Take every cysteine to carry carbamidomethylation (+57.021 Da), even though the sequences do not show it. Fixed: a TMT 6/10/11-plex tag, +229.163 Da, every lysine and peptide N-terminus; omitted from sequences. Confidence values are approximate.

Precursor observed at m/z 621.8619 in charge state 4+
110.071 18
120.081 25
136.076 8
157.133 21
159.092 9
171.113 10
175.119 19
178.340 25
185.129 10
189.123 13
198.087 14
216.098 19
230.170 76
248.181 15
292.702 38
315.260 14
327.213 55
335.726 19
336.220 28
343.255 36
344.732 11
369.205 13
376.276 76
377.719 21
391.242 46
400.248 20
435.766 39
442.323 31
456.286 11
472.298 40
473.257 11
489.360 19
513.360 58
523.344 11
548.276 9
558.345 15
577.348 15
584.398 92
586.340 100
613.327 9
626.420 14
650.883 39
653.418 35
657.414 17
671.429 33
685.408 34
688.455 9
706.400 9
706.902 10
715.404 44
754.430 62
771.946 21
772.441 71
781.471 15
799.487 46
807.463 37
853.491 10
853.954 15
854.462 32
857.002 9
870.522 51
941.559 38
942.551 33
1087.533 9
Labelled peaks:
imm(H) 110.071
imm(F) 120.081
int. AL-CO 157.133
int. VA 171.113
int. AL 185.129
tag ion 230.170
a1 315.260
b1 343.255
y1 376.276
y5++ 456.286
b2 472.298
y2 489.360
a3 558.345
y7++ 577.348
b3 586.340
y3 626.420
y8++ 650.883
a4 657.414
b4 685.408
y9-H2O++ 706.400
y9-H2O++ isotope 706.902
y9++ 715.404
b5-H2O 754.430
y10++ 771.946
b5 772.441
y11++ 807.463
b6-H2O 853.491
y12++ 857.002
b7 942.551
Best match: LENVSVALEFLEREHIK (0.99)
Elemental formula: C107[13C]8H188N26[15N]2O32 | Theoretical neutral mass: 2483.4154 Da | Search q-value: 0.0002 | Source protein: Filamin-C (FLNC, Q14315) | Residues: 97-113 | Residues whose order the peaks leave open: L11-E12, R13-E14
Further peaks fit a co-eluting peptide: LVAASQAALGL, 2+, precursor 621.89. Ions: y2 189.123, b2 442.323, b3 513.360, b4 584.398, b5 671.429, b6 799.487, b7 870.522, b8 941.559

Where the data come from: The sample was sourced from Homo sapiens. Experimental condition: material: lower extremity artery. The proteins underwent trypsin digestion. The peptide ions were fragmented by HCD; the mass spectrometer was TripleTOF 5600.